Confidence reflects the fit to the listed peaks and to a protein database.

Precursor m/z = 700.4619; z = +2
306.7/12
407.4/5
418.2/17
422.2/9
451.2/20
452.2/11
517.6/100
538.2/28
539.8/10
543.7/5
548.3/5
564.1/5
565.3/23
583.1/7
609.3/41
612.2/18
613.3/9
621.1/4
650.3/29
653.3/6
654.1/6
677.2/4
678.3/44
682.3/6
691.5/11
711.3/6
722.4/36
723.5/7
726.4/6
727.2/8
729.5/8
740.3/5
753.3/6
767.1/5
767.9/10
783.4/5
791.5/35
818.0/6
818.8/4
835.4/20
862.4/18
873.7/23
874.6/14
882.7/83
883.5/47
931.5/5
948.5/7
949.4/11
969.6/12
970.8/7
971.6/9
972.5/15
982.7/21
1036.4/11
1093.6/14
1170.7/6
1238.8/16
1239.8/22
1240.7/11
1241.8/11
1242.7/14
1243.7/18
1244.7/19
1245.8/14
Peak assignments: 451.2 is y1, 538.2 is y2, 609.3 is y3, 722.4 is y4, 835.4 is y5, 418.2 is y5 2+, 948.5 is y6, 452.2 is b1, 565.3 is b2, 678.3 is b3, 791.5 is b4, 862.4 is b5, 949.4 is b6, 548.3 is b2-NH3, 650.3 is a3, 691.5 is precursor-H2O 2+, 723.5 is y4 iso1
Putative IDs:
1. [+304.2054]-FLILASK[+304.2054], 99%
Mass error: +2.3 ppm
Intensity explained: 35%
Precursor neutral mass: 1398.909 Da
Order taken from the database: none

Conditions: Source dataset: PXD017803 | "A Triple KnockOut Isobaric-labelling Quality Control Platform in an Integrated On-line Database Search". Derived from Saccharomyces cerevisiae. The enzyme used for digestion was trypsin. Fragmentation method: CID. Fragment m/z values are accurate only to about 0.5.